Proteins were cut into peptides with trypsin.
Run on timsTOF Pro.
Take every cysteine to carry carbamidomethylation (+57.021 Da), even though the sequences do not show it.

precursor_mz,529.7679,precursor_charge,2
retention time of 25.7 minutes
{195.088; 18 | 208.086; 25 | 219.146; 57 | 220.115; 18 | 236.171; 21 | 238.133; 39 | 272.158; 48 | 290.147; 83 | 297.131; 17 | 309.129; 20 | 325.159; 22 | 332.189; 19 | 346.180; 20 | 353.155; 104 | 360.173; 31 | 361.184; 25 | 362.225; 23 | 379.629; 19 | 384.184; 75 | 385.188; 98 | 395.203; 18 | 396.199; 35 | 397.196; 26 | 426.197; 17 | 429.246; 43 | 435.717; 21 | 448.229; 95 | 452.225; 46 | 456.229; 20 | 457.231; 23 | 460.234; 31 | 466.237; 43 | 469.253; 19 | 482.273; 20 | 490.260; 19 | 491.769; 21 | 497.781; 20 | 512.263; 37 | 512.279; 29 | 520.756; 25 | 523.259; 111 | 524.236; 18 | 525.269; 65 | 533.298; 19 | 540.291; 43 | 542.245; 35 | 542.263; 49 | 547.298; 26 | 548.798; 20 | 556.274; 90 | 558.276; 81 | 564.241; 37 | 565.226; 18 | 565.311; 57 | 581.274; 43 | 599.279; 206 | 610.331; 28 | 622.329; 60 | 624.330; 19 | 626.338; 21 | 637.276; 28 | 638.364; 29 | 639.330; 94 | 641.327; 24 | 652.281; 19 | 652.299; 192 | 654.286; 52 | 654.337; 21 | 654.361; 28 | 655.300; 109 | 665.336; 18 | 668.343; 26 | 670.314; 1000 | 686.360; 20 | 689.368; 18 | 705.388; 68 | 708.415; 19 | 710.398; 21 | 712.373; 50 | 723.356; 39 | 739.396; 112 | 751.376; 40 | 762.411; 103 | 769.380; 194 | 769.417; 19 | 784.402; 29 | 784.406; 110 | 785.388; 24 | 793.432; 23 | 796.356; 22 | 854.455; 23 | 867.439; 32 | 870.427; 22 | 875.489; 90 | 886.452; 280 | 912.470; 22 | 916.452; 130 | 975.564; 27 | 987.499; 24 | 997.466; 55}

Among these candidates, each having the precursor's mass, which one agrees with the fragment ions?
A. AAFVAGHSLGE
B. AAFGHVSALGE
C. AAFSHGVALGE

Best fit: A

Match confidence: secure
Ion assignments: y7 (670.314), y6 (599.279), y8 (769.380), y7-H2O (652.299), y9 (916.452), internal AGHS (353.155), y8++ (385.188), b3 (290.147), y5 (542.263), y6-H2O (581.274), y8-H2O (751.376), b8-H2O (723.356), parent-H2O++ (520.756), y10 (987.499), b9 (854.455), a7 (626.338), b7 (654.337), internal GHSL (395.203)